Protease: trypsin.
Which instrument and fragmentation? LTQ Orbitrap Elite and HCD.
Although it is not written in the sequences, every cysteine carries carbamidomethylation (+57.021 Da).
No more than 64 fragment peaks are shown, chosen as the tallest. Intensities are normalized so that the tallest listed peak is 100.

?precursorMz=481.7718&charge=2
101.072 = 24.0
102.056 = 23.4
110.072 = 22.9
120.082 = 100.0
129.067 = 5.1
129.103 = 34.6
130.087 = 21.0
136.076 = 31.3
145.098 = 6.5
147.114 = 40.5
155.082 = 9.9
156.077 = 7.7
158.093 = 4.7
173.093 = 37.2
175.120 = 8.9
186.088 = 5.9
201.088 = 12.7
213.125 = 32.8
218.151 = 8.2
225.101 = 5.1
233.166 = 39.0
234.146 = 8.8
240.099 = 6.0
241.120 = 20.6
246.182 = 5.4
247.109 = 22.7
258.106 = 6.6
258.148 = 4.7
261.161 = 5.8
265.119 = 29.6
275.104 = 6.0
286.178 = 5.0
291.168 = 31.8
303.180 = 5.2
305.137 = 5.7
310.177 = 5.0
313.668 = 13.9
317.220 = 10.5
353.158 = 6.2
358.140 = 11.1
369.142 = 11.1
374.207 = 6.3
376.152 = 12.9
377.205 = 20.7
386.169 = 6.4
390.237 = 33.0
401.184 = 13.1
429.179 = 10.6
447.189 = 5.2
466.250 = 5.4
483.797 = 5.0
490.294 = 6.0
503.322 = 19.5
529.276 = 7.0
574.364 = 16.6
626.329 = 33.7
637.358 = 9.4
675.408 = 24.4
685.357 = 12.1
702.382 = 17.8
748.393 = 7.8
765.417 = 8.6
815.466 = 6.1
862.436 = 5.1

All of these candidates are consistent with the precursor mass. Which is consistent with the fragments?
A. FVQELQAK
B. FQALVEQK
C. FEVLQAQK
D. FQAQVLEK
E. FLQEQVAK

E; FLQEQVAK. Ion matches (b and y): 3 for A, 2 for B, 2 for C, 2 for D and 6 for E.

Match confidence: 99%
Fragment annotation: 147.114 [y1], 218.151 [y2], 317.220 [y3], 702.382 [y6], 815.466 [y7], 261.161 [b2], 129.103 [y1-18], 130.087 [y1-17], 685.357 [y6-17], 233.166 [a2], 386.169 [internal QEQ], 101.072 [immonium Q], 102.056 [immonium E], 120.082 [immonium F]